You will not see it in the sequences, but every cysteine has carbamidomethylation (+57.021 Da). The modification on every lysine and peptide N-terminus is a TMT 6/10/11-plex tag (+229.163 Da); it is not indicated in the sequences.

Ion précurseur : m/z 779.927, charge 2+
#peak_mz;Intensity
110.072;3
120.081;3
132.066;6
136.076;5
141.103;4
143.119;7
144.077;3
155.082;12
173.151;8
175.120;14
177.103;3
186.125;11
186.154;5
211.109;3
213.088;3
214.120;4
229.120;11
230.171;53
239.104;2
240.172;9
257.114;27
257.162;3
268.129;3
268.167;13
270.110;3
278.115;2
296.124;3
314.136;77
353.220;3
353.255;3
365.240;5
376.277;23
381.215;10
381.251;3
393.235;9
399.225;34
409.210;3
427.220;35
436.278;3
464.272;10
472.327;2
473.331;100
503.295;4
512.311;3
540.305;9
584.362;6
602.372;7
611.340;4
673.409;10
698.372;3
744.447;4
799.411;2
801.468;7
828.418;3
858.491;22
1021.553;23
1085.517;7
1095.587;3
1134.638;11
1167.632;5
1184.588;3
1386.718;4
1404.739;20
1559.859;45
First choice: YAFSEQEVK - 0.90
Mods: only the fixed ones; Calculated monoisotopic mass: 1557.8445 Da; Explained intensity: 16%; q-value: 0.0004; Source protein: oligopeptidase A (dcp, Q0KBW6); Protein positions: 356-364; Observed mass: 1557.839 Da
Assigned peaks: 120.081 [imm F], 136.076 [imm Y], 230.171 [tag ion], 365.240 [a1], 376.277 [y1], 393.235 [b1], 436.278 [a2], 464.272 [b2], 611.340 [b3], 698.372 [b4], 1095.587 [y7]

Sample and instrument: Organism of origin: Cupriavidus necator H16. Conditions of this sample: strain: H16; material: cells. Enzyme: trypsin. Source instrument: Q Exactive. Multiply charged fragments may be listed at their singly charged m/z, since the data were charge-deconvoluted.